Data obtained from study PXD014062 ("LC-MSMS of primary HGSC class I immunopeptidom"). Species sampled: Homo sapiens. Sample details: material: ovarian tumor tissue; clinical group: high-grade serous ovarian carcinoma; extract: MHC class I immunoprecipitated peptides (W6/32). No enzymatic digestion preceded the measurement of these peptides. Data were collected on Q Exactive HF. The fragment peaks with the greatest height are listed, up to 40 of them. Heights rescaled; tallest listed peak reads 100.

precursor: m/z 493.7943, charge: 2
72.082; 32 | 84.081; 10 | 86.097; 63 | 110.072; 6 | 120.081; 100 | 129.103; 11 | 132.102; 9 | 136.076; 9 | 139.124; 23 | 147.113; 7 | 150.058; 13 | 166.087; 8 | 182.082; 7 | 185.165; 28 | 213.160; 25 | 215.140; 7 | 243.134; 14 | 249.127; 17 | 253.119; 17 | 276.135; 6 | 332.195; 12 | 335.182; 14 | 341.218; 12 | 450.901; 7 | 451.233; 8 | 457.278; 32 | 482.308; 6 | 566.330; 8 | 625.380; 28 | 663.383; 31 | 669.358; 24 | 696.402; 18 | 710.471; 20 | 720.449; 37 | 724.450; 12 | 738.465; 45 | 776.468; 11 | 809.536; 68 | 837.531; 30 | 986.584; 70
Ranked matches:
- SPRVGKIVM - 0.90
Chemical formula: C43H79N13O11S | Theoretical neutral mass: 985.5743 Da | Bonds covered: 3 of 8 | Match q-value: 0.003
Ions assigned:
72.082 Imm-V
84.081 Imm-K-NH3
86.097 Imm-L/I
150.058 y1
249.127 y2
625.380 b6
710.471 a7
720.449 b7-H2O
738.465 b7
809.536 a8
837.531 b8
986.584 prec